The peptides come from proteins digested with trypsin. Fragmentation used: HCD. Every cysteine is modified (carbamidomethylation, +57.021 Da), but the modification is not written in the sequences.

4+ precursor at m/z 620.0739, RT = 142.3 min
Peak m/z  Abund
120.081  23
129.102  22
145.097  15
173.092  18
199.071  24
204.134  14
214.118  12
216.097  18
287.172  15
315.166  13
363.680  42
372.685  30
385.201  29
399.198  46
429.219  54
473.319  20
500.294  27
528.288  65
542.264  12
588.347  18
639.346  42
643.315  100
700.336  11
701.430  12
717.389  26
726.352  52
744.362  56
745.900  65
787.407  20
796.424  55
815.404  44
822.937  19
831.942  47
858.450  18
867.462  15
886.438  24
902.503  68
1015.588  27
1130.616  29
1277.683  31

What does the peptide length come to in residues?
The peptide is 25 residues long.

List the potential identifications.
RGTGGVDTAATGGVFDISNLDRLGK, 99%

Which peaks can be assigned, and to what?
b7 643.315, y8 902.503, b6 528.288, y14++ 745.900, b8 744.362, y15++ 796.424, b5 429.219, b8-H2O 726.352, y16++ 831.942, b9-H2O++ 399.198, b9 815.404, b8-H2O++ 363.680, y11++ 639.346, y11 1277.683, b8++ 372.685, y10 1130.616, y9 1015.588, a6 500.294, y13++ 717.389, b10 886.438, immonium F 120.081, y1-H2O 129.102, y4 473.319, a9 787.407, y16-H2O++ 822.937, internal TA 173.092, internal GTG 216.097, y5 588.347, y17-H2O++ 858.450, y17++ 867.462, internal TA-CO 145.097, y2 204.134, internal ISN 315.166, internal GGV 214.118, b13-H2O++ 542.264, y6 701.430